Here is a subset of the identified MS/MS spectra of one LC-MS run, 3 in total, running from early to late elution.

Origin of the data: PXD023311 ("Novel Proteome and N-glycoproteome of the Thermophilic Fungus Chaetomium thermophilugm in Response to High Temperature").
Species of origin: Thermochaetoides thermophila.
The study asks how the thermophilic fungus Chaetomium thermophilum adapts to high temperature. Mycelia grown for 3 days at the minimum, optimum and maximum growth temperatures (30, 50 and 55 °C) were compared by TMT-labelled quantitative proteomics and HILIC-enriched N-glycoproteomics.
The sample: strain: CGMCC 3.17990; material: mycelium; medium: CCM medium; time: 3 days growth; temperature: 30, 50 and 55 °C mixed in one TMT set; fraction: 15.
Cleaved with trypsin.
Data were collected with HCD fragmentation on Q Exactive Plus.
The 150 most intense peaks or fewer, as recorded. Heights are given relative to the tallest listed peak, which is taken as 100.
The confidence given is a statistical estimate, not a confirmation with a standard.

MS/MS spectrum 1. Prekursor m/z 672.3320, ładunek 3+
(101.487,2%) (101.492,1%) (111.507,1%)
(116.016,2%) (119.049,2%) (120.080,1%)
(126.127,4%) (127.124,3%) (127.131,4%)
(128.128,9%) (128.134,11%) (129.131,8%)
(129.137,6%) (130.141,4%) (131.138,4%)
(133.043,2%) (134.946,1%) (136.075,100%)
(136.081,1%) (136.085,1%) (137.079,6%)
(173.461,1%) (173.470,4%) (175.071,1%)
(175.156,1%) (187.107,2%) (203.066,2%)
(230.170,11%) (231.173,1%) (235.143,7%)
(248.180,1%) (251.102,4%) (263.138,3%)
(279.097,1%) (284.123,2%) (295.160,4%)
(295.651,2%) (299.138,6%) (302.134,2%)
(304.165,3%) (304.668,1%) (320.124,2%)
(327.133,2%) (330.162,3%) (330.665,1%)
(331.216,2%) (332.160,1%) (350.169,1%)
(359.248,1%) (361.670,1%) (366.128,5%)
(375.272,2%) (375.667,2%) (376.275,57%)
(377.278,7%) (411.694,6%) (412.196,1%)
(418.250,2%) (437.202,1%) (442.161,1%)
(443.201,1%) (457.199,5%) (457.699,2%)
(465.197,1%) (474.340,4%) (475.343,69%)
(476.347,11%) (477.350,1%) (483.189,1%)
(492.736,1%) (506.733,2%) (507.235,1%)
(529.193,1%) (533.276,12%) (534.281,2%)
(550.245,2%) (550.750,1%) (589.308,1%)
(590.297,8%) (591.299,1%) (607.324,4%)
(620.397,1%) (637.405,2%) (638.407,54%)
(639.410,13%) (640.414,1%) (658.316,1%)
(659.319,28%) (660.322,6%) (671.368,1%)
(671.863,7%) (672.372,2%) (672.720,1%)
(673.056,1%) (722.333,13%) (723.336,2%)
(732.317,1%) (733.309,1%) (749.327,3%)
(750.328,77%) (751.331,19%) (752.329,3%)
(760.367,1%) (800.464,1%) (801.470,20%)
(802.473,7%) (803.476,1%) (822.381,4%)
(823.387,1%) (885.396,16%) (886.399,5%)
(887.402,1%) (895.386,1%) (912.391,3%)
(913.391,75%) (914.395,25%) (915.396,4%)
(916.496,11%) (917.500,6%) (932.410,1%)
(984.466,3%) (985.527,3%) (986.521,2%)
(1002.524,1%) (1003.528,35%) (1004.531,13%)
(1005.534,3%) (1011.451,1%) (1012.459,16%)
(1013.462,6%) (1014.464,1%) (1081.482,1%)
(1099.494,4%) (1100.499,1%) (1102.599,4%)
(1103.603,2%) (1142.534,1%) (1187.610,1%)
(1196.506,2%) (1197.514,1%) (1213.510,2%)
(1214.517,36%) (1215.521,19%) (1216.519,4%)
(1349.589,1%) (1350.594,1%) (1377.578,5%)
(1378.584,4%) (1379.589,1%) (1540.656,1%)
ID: [TMT6plex]-TSDGC[Carbamidomethyl]YVSDYYVK[TMT6plex]
Confidence: 0.99
Molecular formula: C84[13C]8H137N17[15N]2O29S | Precursor error: -0.9 ppm | Matched intensity: 86%
Peak labels: 126.127 = reporter; 127.124 = reporter; 127.131 = reporter; 128.128 = reporter; 128.134 = reporter; 129.131 = reporter; 129.137 = reporter; 130.141 = reporter; 131.138 = reporter; 133.043 = C(cam) immonium; 136.075 = Y immonium; 137.079 = Y immonium M+1; 175.071 = int. SD-CO; 187.107 = int. VS; 203.066 = int. SD; 230.170 = tag ion; 231.173 = tag ion M+1; 235.143 = int. YV-CO; 251.102 = int. DY-CO; 263.138 = int. YV; 279.097 = int. DY; 284.123 = int. VSD-H2O; 299.138 = int. YY-CO; 302.134 = int. VSD; 327.133 = int. YY; 331.216 = b1; 332.160 = int. YVS-H2O; 350.169 = int. YVS; 359.248 = y1-NH3; 366.128 = int. SDY; 376.275 = y1; 377.278 = y1 M+1; 418.250 = b2; 442.161 = int. DYY; 465.197 = int. YVSD; 475.343 = y2; 476.347 = y2 M+1; 477.350 = y2 M+2; 529.193 = int. SDYY; 533.276 = b3; 534.281 = b3 M+1; 590.297 = b4; 591.299 = b4 M+1; 620.397 = y3-H2O; 638.407 = y3; 639.410 = y3 M+1; 640.414 = y3 M+2; 722.333 = a5; 723.336 = a5 M+1; 732.317 = b5-H2O; 750.328 = b5; 751.331 = b5 M+1; 752.329 = b5 M+2; 801.470 = y4; 802.473 = y4 M+1; 803.476 = y4 M+2; 885.396 = a6; 886.399 = a6 M+1; 887.402 = a6 M+2; 895.386 = b6-H2O; 913.391 = b6; 914.395 = b6 M+1; 915.396 = b6 M+2; 916.496 = y5; 917.500 = y5 M+1; 984.466 = a7; 1003.528 = y6; 1004.531 = y6 M+1; 1005.534 = y6 M+2; 1012.459 = b7; 1013.462 = b7 M+1; 1014.464 = b7 M+2; 1081.482 = b8-H2O; 1099.494 = b8; 1100.499 = b8 M+1; 1102.599 = y7; 1103.603 = y7 M+1; 1196.506 = b9-H2O; 1197.514 = b9-H2O M+1; 1214.517 = b9; 1215.521 = b9 M+1; 1216.519 = b9 M+2; 1349.589 = a10; 1350.594 = a10 M+1; 1377.578 = b10; 1378.584 = b10 M+1; 1379.589 = b10 M+2; 1540.656 = b11

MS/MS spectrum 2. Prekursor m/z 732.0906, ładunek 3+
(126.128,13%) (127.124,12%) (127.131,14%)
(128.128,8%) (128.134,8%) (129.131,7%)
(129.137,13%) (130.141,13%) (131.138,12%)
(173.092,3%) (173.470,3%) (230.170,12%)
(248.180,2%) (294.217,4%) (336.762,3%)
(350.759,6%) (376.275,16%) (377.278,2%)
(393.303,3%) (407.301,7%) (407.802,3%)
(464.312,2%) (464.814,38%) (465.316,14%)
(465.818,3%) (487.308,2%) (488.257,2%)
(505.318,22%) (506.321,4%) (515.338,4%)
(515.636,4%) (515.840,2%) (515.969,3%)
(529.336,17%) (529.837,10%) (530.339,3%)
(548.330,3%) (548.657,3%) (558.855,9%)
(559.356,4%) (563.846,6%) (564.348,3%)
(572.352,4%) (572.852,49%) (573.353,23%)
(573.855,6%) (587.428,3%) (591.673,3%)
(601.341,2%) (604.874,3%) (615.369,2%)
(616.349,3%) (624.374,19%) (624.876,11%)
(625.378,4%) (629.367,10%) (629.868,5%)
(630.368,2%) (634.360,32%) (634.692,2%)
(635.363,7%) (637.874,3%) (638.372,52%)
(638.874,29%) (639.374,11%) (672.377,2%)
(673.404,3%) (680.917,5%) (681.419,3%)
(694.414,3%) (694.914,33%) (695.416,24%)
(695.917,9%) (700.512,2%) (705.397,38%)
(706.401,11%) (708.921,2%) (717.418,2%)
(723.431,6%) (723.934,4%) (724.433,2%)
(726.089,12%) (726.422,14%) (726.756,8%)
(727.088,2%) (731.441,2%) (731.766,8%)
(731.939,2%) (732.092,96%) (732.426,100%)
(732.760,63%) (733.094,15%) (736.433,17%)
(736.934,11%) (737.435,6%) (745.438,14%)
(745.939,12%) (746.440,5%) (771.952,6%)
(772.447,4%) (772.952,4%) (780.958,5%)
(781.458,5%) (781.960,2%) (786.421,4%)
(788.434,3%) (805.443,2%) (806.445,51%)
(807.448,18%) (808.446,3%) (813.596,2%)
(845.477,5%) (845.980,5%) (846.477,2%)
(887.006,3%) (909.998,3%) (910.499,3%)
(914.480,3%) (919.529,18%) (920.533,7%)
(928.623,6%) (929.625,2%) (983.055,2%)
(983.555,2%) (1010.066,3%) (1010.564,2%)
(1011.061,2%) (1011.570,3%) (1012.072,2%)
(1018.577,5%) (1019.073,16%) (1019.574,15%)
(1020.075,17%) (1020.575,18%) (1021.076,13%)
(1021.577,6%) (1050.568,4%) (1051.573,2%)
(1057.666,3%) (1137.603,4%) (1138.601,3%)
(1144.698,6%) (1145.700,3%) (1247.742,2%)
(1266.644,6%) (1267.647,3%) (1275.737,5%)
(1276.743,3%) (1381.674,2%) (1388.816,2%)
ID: [TMT6plex]-K[TMT6plex]LIDESMLTAEEK[TMT6plex]
Confidence: 0.99
Molecular formula: C88[13C]12H171N18[15N]3O30S | Precursor error: -1.6 ppm | Matched intensity: 82%
Peak labels: 126.128 = reporter; 127.124 = reporter; 127.131 = reporter; 128.128 = reporter; 128.134 = reporter; 129.131 = reporter; 129.137 = reporter; 130.141 = reporter; 131.138 = reporter; 173.092 = int. TA; 230.170 = tag ion; 294.217 = b1++; 350.759 = b2++; 376.275 = y1; 377.278 = y1 M+1; 407.301 = b3++; 407.802 = b3++ M+1; 464.814 = b4++; 465.316 = b4++ M+1; 465.818 = b4++ M+2; 487.308 = y2-H2O; 505.318 = y2; 506.321 = y2 M+1; 529.336 = b5++; 529.837 = b5++ M+1; 530.339 = b5++ M+2; 563.846 = b6-H2O++; 564.348 = b6-H2O++ M+1; 572.852 = b6++; 573.353 = b6++ M+1; 573.855 = b6++ M+2; 587.428 = b1; 616.349 = y3-H2O; 629.367 = b7-H2O++; 629.868 = b7-H2O++ M+1; 630.368 = b7-H2O++ M+2; 634.360 = y3; 635.363 = y3 M+1; 638.372 = b7++; 638.874 = b7++ M+1; 639.374 = b7++ M+2; 694.914 = b8++; 695.416 = b8++ M+1; 695.917 = b8++ M+2; 700.512 = b2; 705.397 = y4; 706.401 = y4 M+1; 726.089 = precursor-H2O+++; 726.422 = precursor-H2O+++ M+1; 726.756 = precursor-H2O+++ M+2; 727.088 = precursor-H2O+++ M+3; 732.092 = precursor+++; 732.426 = precursor+++ M+1; 732.760 = precursor+++ M+2; 733.094 = precursor+++ M+3; 736.433 = b9-H2O++; 736.934 = b9-H2O++ M+1; 737.435 = b9-H2O++ M+2; 745.438 = b9++; 745.939 = b9++ M+1; 746.440 = b9++ M+2; 771.952 = b10-H2O++; 772.447 = b10-H2O++ M+1; 772.952 = b10-H2O++ M+2; 780.958 = b10++; 781.458 = b10++ M+1; 781.960 = b10++ M+2; 788.434 = y5-H2O; 806.445 = y5; 807.448 = y5 M+1; 808.446 = y5 M+2; 813.596 = b3; 845.477 = b11++; 845.980 = b11++ M+1; 846.477 = b11++ M+2; 909.998 = b12++; 910.499 = b12++ M+1; 919.529 = y6; 920.533 = y6 M+1; 928.623 = b4; 929.625 = b4 M+1; 1050.568 = y7; 1051.573 = y7 M+1; 1057.666 = b5; 1137.603 = y8; 1138.601 = y8 M+1; 1144.698 = b6; 1145.700 = b6 M+1; 1247.742 = a7; 1266.644 = y9; 1267.647 = y9 M+1; 1275.737 = b7; 1276.743 = b7 M+1; 1381.674 = y10; 1388.816 = b8

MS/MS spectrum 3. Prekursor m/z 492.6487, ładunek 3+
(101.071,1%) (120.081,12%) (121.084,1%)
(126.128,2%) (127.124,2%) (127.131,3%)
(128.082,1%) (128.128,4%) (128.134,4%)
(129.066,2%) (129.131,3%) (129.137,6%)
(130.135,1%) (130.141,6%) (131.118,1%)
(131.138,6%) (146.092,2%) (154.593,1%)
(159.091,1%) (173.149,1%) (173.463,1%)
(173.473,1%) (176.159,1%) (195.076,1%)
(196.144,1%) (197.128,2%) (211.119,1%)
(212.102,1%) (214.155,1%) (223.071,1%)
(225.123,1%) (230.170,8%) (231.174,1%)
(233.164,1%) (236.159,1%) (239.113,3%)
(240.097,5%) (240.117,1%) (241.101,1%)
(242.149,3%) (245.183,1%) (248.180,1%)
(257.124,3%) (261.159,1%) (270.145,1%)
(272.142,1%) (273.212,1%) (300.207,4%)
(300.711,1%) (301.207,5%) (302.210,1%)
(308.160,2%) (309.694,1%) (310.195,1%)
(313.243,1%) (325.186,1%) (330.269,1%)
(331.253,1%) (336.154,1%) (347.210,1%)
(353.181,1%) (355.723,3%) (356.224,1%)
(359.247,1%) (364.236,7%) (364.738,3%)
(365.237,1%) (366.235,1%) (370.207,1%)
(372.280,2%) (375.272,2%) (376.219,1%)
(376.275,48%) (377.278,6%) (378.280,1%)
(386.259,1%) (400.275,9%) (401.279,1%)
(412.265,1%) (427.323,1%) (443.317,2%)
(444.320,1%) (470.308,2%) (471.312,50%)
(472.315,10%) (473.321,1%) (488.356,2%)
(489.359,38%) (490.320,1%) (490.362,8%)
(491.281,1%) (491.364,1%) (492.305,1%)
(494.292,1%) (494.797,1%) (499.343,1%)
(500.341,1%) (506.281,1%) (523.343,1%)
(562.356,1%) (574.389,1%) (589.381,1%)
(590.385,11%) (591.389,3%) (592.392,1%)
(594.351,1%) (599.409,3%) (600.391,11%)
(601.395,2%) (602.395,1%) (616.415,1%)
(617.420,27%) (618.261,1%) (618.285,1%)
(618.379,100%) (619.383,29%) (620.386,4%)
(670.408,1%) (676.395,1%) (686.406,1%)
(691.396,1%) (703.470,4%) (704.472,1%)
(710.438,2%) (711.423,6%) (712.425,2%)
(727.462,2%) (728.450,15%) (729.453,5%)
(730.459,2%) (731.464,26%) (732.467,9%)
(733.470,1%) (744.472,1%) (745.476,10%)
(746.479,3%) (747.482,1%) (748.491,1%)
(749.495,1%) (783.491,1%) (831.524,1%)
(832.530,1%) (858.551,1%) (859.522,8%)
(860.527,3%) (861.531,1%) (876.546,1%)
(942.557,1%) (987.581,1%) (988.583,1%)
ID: [TMT6plex]-AVAFIQQLK[TMT6plex]
Confidence: 0.99
Molecular formula: C64[13C]8H120N14[15N]2O16 | Precursor error: -2.3 ppm | Matched intensity: 87%
Peak labels: 101.071 = Q immonium; 120.081 = F immonium; 121.084 = F immonium M+1; 126.128 = reporter; 127.124 = reporter; 127.131 = reporter; 128.128 = reporter; 128.134 = reporter; 129.131 = reporter; 129.137 = reporter; 130.135 = reporter; 130.141 = reporter; 131.138 = reporter; 214.155 = int. IQ-CO; 230.170 = tag ion; 231.174 = tag ion M+1; 233.164 = int. FI-CO; 242.149 = int. IQ; 245.183 = y2++; 257.124 = int. QQ; 261.159 = int. FI; 273.212 = a1; 301.207 = b1; 302.210 = b1 M+1; 359.247 = y1-NH3; 370.207 = int. IQQ; 372.280 = a2; 376.275 = y1; 377.278 = y1 M+1; 378.280 = y1 M+2; 400.275 = b2; 401.279 = b2 M+1; 443.317 = a3; 444.320 = a3 M+1; 471.312 = b3; 472.315 = b3 M+1; 473.321 = b3 M+2; 489.359 = y2; 490.362 = y2 M+1; 491.364 = y2 M+2; 590.385 = a4; 591.389 = a4 M+1; 592.392 = a4 M+2; 599.409 = y3-H2O; 600.391 = y3-NH3; 601.395 = y3-NH3 M+1; 602.395 = y3-NH3 M+2; 617.420 = y3; 618.379 = b4; 619.383 = b4 M+1; 620.386 = b4 M+2; 703.470 = a5; 704.472 = a5 M+1; 727.462 = y4-H2O; 728.450 = y4-NH3; 729.453 = y4-NH3 M+1; 730.459 = y4-NH3 M+2; 731.464 = b5; 732.467 = b5 M+1; 733.470 = b5 M+2; 745.476 = y4; 746.479 = y4 M+1; 747.482 = y4 M+2; 831.524 = a6; 832.530 = a6 M+1; 858.551 = y5; 859.522 = b6; 860.527 = b6 M+1; 861.531 = b6 M+2; 987.581 = b7; 988.583 = b7 M+1